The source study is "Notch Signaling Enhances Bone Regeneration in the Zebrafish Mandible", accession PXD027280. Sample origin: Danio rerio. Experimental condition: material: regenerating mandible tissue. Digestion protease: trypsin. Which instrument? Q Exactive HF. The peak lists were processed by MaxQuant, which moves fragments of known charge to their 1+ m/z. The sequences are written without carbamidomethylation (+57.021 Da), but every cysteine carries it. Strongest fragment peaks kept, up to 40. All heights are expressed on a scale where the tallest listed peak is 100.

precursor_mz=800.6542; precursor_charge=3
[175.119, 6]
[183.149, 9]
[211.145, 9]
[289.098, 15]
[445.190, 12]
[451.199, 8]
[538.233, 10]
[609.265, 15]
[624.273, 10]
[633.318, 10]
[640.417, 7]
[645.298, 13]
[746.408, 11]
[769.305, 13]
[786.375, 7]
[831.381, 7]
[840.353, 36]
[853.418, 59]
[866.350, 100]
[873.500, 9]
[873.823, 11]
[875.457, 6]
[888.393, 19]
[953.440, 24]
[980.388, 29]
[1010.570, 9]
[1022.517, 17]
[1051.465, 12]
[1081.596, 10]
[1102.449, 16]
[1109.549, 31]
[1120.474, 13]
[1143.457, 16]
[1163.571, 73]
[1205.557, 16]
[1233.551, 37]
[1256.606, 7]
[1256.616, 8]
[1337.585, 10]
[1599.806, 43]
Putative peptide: GACYSPYANSWYNPCASSCGK, probability 90%
Modifications: only the fixed ones
Elemental formula: C102H142N28O34S3
Theoretical neutral mass: 2398.9405 Da
Bonds covered: 8 of 20
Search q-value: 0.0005
Protein's organism: Danio rerio
Order not fixed by the main ion series: G1-C3, Y4-W11, S18-K21
Peak assignments: y4 at 451.199; y5 at 538.233; y6 at 609.265; y7 at 769.305; y8 at 866.350; y9 at 980.388; y10 at 1143.457; b3 at 289.098